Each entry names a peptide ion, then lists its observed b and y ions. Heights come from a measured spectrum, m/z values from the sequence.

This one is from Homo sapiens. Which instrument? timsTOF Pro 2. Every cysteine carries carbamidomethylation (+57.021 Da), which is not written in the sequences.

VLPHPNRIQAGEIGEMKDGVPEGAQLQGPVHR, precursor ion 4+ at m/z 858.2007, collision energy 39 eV
Peak: 347.193 / 20 y6^2
Peak: 447.271 / 35 b4
Peak: 508.299 / 48 y4
Peak: 531.794 / 8 y10^2
Peak: 563.828 / 31 b10^2
Peak: 565.320 / 77 y5
Peak: 592.338 / 8 b11^2
Peak: 596.315 / 55 y11^2
Peak: 644.841 / 100 y12^2
Peak: 656.860 / 20 b12^2
Peak: 693.379 / 79 y6
Peak: 694.376 / 19 y13^2
Peak: 713.402 / 31 b13^2
Peak: 722.886 / 45 y14^2
Peak: 741.912 / 19 b14^2
Peak: 806.434 / 42 b15^2
Peak: 806.463 / 16 y7
Peak: 871.954 / 16 b16^2
Peak: 927.552 / 12 b8
Peak: 934.522 / 8 y8
Peak: 993.515 / 34 b18^2
Peak: 1003.000 / 21 y19^2
Peak: 1062.580 / 8 y10
Peak: 1071.560 / 23 b20^2
Peak: 1188.092 / 23 y23^2
Peak: 1191.623 / 30 y11
Peak: 1248.637 / 8 b24^2
Peak: 1288.676 / 19 y12
Peak: 1369.208 / 10 b26^2
Peak: 1387.744 / 8 y13
Peak: 1444.766 / 20 y14

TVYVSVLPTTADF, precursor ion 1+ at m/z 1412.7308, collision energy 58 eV
Peak: 463.255 / 46 b4
Peak: 550.287 / 55 b5
Peak: 649.356 / 60 b6
Peak: 651.298 / 100 y6
Peak: 762.440 / 35 b7
Peak: 764.383 / 38 y7
Peak: 859.492 / 30 b8
Peak: 863.451 / 17 y8
Peak: 950.483 / 8 y9
Peak: 960.540 / 30 b9
Peak: 1049.551 / 19 y10
Peak: 1061.588 / 38 b10
Peak: 1132.625 / 50 b11
Peak: 1247.652 / 19 b12

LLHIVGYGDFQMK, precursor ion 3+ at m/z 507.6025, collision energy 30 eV
Peak: 278.153 / 25 y2
Peak: 364.234 / 100 b3
Peak: 406.212 / 10 y3
Peak: 473.210 / 48 y8^2
Peak: 477.318 / 26 b4
Peak: 553.280 / 94 y4
Peak: 633.408 / 53 b6
Peak: 668.307 / 18 y5
Peak: 725.329 / 94 y6
Peak: 796.472 / 57 b7
Peak: 945.413 / 27 y8
Peak: 1157.566 / 20 y10

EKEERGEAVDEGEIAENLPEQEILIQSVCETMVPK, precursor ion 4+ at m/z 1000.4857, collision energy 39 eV
Peak: 244.166 / 100 y2
Peak: 343.234 / 40 y3
Peak: 432.701 / 9 y7^2
Peak: 465.220 / 69 b8^2
Peak: 474.274 / 32 y4
Peak: 482.236 / 52 y8^2
Peak: 525.752 / 31 y9^2
Peak: 575.322 / 60 y5
Peak: 589.781 / 28 y10^2
Peak: 646.323 / 23 y11^2
Peak: 702.865 / 68 y12^2
Peak: 704.365 / 48 y6
Peak: 729.821 / 34 b13^2
Peak: 786.363 / 48 b14^2
Peak: 821.881 / 44 b15^2
Peak: 858.395 / 18 b7
Peak: 864.395 / 41 y7
Peak: 886.403 / 30 b16^2
Peak: 963.464 / 12 y8
Peak: 999.966 / 12 b18^2
Peak: 1001.005 / 40 y17^2
Peak: 1028.501 / 28 b9
Peak: 1048.493 / 9 b19^2
Peak: 1050.496 / 54 y9
Peak: 1113.014 / 9 b20^2
Peak: 1143.528 / 8 b10
Peak: 1178.554 / 19 y10
Peak: 1241.564 / 10 b22^2
Peak: 1272.570 / 26 b11
Peak: 1291.638 / 43 y11
Peak: 1298.106 / 61 b23^2
Peak: 1354.649 / 8 b24^2
Peak: 1404.723 / 16 y12
Peak: 1411.191 / 22 b25^2
Peak: 1475.220 / 8 b26^2
Peak: 1518.736 / 19 b27^2
Peak: 1568.270 / 20 b28^2

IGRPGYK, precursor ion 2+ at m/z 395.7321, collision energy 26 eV
Peak: 310.176 / 13 y2
Peak: 327.214 / 25 b3
Peak: 464.250 / 31 y4
Peak: 481.288 / 43 b5
Peak: 620.352 / 28 y5
Peak: 644.352 / 34 b6
Peak: 677.373 / 100 y6

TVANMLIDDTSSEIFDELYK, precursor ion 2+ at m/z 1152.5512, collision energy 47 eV
Peak: 272.160 / 26 b3
Peak: 310.176 / 100 y2
Peak: 386.203 / 71 b4
Peak: 423.260 / 18 y3
Peak: 517.244 / 29 b5
Peak: 552.303 / 19 y4
Peak: 630.328 / 51 b6
Peak: 667.330 / 41 y5
Peak: 743.412 / 32 b7
Peak: 814.398 / 55 y6
Peak: 858.439 / 35 b8
Peak: 927.482 / 26 y7
Peak: 973.466 / 7 b9
Peak: 1056.525 / 19 y8
Peak: 1074.514 / 31 b10
Peak: 1143.557 / 14 y9
Peak: 1161.546 / 24 b11
Peak: 1230.589 / 23 y10
Peak: 1248.578 / 35 b12
Peak: 1331.637 / 21 y11
Peak: 1377.620 / 31 b13
Peak: 1446.663 / 22 y12
Peak: 1490.704 / 6 b14
Peak: 1561.690 / 34 y13
Peak: 1637.773 / 12 b15
Peak: 1674.775 / 22 y14